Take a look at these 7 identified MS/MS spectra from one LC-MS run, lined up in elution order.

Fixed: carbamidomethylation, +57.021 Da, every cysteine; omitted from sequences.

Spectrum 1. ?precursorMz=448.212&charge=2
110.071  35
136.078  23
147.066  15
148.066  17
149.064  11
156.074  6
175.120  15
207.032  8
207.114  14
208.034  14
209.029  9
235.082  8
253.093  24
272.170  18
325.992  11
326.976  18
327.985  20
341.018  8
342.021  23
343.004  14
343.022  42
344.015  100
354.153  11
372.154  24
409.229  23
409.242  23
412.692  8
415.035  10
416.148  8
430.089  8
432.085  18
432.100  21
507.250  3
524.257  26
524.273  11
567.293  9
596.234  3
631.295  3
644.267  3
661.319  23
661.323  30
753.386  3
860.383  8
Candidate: AYHDHPR [99%]
What each peak is:
110.071  35 H immonium
136.078  23 Y immonium
147.066  15 n/a
148.066  17 n/a
149.064  11 n/a
156.074  6 n/a
175.120  15 y1
207.032  8 n/a
207.114  14 a2
208.034  14 n/a
209.029  9 n/a
235.082  8 n/a
253.093  24 n/a
272.170  18 y2
325.992  11 n/a
326.976  18 n/a
327.985  20 n/a
341.018  8 n/a
342.021  23 n/a
343.004  14 n/a
343.022  42 n/a
344.015  100 n/a
354.153  11 b3-H2O
372.154  24 n/a
409.229  23 y3
409.242  23 n/a
412.692  8 y6²⁺
415.035  10 n/a
416.148  8 n/a
430.089  8 n/a
432.085  18 n/a
432.100  21 n/a
507.250  3 n/a
524.257  26 y4
524.273  11 n/a
567.293  9 n/a
596.234  3 n/a
631.295  3 n/a
644.267  3 n/a
661.319  23 y5
661.323  30 n/a
753.386  3 n/a
860.383  8 n/a

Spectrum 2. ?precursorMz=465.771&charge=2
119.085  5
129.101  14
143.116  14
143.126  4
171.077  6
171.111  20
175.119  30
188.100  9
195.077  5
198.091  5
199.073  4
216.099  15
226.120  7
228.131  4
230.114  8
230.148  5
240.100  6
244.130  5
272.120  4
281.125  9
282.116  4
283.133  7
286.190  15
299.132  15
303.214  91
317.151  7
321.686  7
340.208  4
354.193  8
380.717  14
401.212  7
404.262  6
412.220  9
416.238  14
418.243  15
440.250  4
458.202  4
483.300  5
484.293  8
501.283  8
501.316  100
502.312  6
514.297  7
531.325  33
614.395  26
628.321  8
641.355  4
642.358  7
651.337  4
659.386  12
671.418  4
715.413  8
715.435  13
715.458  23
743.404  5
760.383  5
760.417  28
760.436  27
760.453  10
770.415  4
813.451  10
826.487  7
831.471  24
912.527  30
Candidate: VATQLDKR [99%]
What each peak is:
119.085  5 n/a
129.101  14 n/a
143.116  14 a2
143.126  4 n/a
171.077  6 n/a
171.111  20 b2
175.119  30 y1
188.100  9 n/a
195.077  5 n/a
198.091  5 n/a
199.073  4 n/a
216.099  15 n/a
226.120  7 n/a
228.131  4 n/a
230.114  8 internal TQ
230.148  5 n/a
240.100  6 n/a
244.130  5 internal DK
272.120  4 n/a
281.125  9 n/a
282.116  4 n/a
283.133  7 n/a
286.190  15 y2-NH3
299.132  15 n/a
303.214  91 y2
317.151  7 n/a
321.686  7 y5-NH3²⁺
340.208  4 n/a
354.193  8 n/a
380.717  14 y6²⁺
401.212  7 y3-NH3
404.262  6 n/a
412.220  9 n/a
416.238  14 y7²⁺
418.243  15 y3
440.250  4 n/a
458.202  4 n/a
483.300  5 n/a
484.293  8 n/a
501.283  8 n/a
501.316  100 n/a
502.312  6 n/a
514.297  7 y4-NH3
531.325  33 y4
614.395  26 n/a
628.321  8 b6
641.355  4 n/a
642.358  7 y5-NH3
651.337  4 n/a
659.386  12 y5
671.418  4 n/a
715.413  8 n/a
715.435  13 n/a
715.458  23 n/a
743.404  5 y6-NH3
760.383  5 n/a
760.417  28 n/a
760.436  27 y6
760.453  10 n/a
770.415  4 n/a
813.451  10 y7-H2O
826.487  7 n/a
831.471  24 y7
912.527  30 n/a

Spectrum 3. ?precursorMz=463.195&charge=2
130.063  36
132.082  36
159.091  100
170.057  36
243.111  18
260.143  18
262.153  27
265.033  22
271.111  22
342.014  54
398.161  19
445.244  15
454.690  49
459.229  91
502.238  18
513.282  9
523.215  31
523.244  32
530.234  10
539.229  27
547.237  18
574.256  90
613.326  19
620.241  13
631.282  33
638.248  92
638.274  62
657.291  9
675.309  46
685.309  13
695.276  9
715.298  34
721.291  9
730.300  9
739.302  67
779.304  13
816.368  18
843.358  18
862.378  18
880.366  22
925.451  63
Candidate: WTDGGM(+15.99)SR [90%]
What each peak is:
130.063  36 n/a
132.082  36 n/a
159.091  100 W immonium
170.057  36 n/a
243.111  18 n/a
260.143  18 a2
262.153  27 y2
265.033  22 n/a
271.111  22 n/a
342.014  54 n/a
398.161  19 n/a
445.244  15 n/a
454.690  49 p-NH3²⁺
459.229  91 y5-CH4SO
502.238  18 n/a
513.282  9 n/a
523.215  31 n/a
523.244  32 n/a
530.234  10 n/a
539.229  27 n/a
547.237  18 n/a
574.256  90 y6-CH4SO
613.326  19 n/a
620.241  13 y6-H2O
631.282  33 n/a
638.248  92 y6
638.274  62 n/a
657.291  9 n/a
675.309  46 y7-CH4SO
685.309  13 n/a
695.276  9 n/a
715.298  34 n/a
721.291  9 y7-H2O
730.300  9 n/a
739.302  67 y7
779.304  13 n/a
816.368  18 n/a
843.358  18 n/a
862.378  18 n/a
880.366  22 n/a
925.451  63 n/a

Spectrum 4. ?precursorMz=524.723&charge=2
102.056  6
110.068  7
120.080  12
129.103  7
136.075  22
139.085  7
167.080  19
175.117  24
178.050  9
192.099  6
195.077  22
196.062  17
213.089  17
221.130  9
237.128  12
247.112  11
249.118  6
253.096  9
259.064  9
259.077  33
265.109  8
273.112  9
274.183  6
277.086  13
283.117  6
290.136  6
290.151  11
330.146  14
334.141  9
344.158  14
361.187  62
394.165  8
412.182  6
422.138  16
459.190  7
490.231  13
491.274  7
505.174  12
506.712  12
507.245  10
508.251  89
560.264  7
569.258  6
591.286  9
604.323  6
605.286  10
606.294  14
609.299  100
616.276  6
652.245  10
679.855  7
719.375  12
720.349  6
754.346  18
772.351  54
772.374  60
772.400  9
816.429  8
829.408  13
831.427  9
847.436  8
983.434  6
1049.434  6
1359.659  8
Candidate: EM(+15.99)YTFADR [99%]
What each peak is:
102.056  6 a1
110.068  7 n/a
120.080  12 F immonium
129.103  7 n/a
136.075  22 Y immonium
139.085  7 n/a
167.080  19 n/a
175.117  24 y1
178.050  9 n/a
192.099  6 n/a
195.077  22 n/a
196.062  17 n/a
213.089  17 n/a
221.130  9 n/a
237.128  12 n/a
247.112  11 n/a
249.118  6 n/a
253.096  9 n/a
259.064  9 n/a
259.077  33 b2-H2O
265.109  8 n/a
273.112  9 n/a
274.183  6 n/a
277.086  13 b2
283.117  6 n/a
290.136  6 n/a
290.151  11 y2
330.146  14 n/a
334.141  9 internal FAD
344.158  14 y3-NH3
361.187  62 y3
394.165  8 n/a
412.182  6 n/a
422.138  16 b3-H2O
459.190  7 n/a
490.231  13 y4-H2O
491.274  7 n/a
505.174  12 n/a
506.712  12 n/a
507.245  10 n/a
508.251  89 y4
560.264  7 n/a
569.258  6 n/a
591.286  9 y5-H2O
604.323  6 n/a
605.286  10 n/a
606.294  14 n/a
609.299  100 y5
616.276  6 n/a
652.245  10 n/a
679.855  7 n/a
719.375  12 n/a
720.349  6 n/a
754.346  18 y6-H2O
772.351  54 y6
772.374  60 n/a
772.400  9 n/a
816.429  8 n/a
829.408  13 n/a
831.427  9 n/a
847.436  8 n/a
983.434  6 n/a
1049.434  6 n/a
1359.659  8 n/a

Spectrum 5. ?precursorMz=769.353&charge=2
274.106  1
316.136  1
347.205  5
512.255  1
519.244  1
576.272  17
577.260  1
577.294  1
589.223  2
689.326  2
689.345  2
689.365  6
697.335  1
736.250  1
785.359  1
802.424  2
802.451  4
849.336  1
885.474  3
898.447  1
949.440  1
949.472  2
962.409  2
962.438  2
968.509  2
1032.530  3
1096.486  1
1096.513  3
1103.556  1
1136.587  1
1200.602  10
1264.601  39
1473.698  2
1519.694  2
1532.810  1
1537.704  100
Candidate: SGEPAM(+15.99)M(+15.99)LIGGDATR [99%]
What each peak is:
274.106  1 b3
316.136  1 n/a
347.205  5 y3
512.255  1 n/a
519.244  1 y5
576.272  17 y6
577.260  1 n/a
577.294  1 n/a
589.223  2 b6
689.326  2 n/a
689.345  2 n/a
689.365  6 y7
697.335  1 y13²⁺
736.250  1 b7
785.359  1 n/a
802.424  2 n/a
802.451  4 y8
849.336  1 b8
885.474  3 y9-CH4SO
898.447  1 n/a
949.440  1 n/a
949.472  2 y9
962.409  2 n/a
962.438  2 b9
968.509  2 n/a
1032.530  3 n/a
1096.486  1 n/a
1096.513  3 y10
1103.556  1 y11-CH4SO
1136.587  1 n/a
1200.602  10 y12-CH4SO
1264.601  39 y12
1473.698  2 n/a
1519.694  2 n/a
1532.810  1 n/a
1537.704  100 p

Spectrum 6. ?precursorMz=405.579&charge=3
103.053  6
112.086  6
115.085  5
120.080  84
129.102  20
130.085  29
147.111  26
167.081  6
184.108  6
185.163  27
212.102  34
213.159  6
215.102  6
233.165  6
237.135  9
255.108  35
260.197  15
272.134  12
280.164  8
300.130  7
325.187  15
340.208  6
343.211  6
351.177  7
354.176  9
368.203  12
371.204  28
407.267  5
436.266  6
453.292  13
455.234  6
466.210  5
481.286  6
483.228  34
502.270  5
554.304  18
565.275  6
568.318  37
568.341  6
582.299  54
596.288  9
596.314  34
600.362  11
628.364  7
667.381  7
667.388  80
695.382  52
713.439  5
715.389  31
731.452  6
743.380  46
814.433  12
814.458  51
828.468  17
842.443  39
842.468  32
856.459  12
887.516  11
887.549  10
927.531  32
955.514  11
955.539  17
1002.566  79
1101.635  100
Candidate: IVDRPNLFIK [99%]
What each peak is:
103.053  6 n/a
112.086  6 R-NH3 immonium
115.085  5 n/a
120.080  84 F immonium
129.102  20 y1-H2O
130.085  29 y1-NH3
147.111  26 y1
167.081  6 n/a
184.108  6 n/a
185.163  27 a2
212.102  34 n/a
213.159  6 b2
215.102  6 n/a
233.165  6 n/a
237.135  9 n/a
255.108  35 n/a
260.197  15 y2
272.134  12 n/a
280.164  8 n/a
300.130  7 n/a
325.187  15 internal PNL
340.208  6 n/a
343.211  6 n/a
351.177  7 n/a
354.176  9 n/a
368.203  12 internal RPN
371.204  28 internal VDR
407.267  5 y3
436.266  6 n/a
453.292  13 n/a
455.234  6 n/a
466.210  5 n/a
481.286  6 internal RPNL
483.228  34 internal DRPN
502.270  5 n/a
554.304  18 n/a
565.275  6 n/a
568.318  37 n/a
568.341  6 n/a
582.299  54 n/a
596.288  9 n/a
596.314  34 n/a
600.362  11 n/a
628.364  7 n/a
667.381  7 n/a
667.388  80 a6
695.382  52 b6
713.439  5 n/a
715.389  31 n/a
731.452  6 y6
743.380  46 n/a
814.433  12 n/a
814.458  51 n/a
828.468  17 n/a
842.443  39 n/a
842.468  32 n/a
856.459  12 n/a
887.516  11 n/a
887.549  10 y7
927.531  32 n/a
955.514  11 n/a
955.539  17 b8
1002.566  79 y8
1101.635  100 y9

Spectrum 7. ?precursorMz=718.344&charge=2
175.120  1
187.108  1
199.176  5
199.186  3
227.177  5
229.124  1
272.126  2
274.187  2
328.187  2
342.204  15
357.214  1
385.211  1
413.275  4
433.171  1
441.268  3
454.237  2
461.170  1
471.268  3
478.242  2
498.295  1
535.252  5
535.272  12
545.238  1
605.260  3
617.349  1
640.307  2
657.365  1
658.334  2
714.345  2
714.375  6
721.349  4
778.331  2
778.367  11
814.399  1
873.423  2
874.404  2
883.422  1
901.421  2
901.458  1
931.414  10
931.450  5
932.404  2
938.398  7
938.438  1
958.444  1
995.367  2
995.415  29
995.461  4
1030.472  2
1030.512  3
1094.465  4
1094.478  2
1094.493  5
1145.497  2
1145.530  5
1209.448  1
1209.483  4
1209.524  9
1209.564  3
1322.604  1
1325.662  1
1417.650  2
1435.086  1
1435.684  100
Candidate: LLDVGCGWGGM(+15.99)VR [99%]
What each peak is:
175.120  1 y1
187.108  1 n/a
199.176  5 n/a
199.186  3 n/a
227.177  5 b2
229.124  1 n/a
272.126  2 internal DVG
274.187  2 y2
328.187  2 internal LDV
342.204  15 b3
357.214  1 n/a
385.211  1 internal LDVG
413.275  4 a4
433.171  1 n/a
441.268  3 b4
454.237  2 n/a
461.170  1 n/a
471.268  3 y5-CH4SO
478.242  2 y4
498.295  1 b5
535.252  5 n/a
535.272  12 y5
545.238  1 n/a
605.260  3 y11²⁺
617.349  1 n/a
640.307  2 b6-H2O
657.365  1 n/a
658.334  2 b6
714.345  2 n/a
714.375  6 y7-CH4SO
721.349  4 y6
778.331  2 n/a
778.367  11 y7
814.399  1 n/a
873.423  2 n/a
874.404  2 y8-CH4SO
883.422  1 b8-H2O
901.421  2 b8
901.458  1 n/a
931.414  10 n/a
931.450  5 n/a
932.404  2 n/a
938.398  7 y8
938.438  1 n/a
958.444  1 b9
995.367  2 n/a
995.415  29 y9
995.461  4 n/a
1030.472  2 n/a
1030.512  3 n/a
1094.465  4 n/a
1094.478  2 n/a
1094.493  5 y10
1145.497  2 n/a
1145.530  5 n/a
1209.448  1 n/a
1209.483  4 n/a
1209.524  9 y11
1209.564  3 n/a
1322.604  1 y12
1325.662  1 n/a
1417.650  2 n/a
1435.086  1 n/a
1435.684  100 p

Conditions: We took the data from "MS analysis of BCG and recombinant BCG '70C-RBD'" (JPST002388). Peptides were generated by digestion with trypsin. MS/MS acquired on TripleTOF 5600.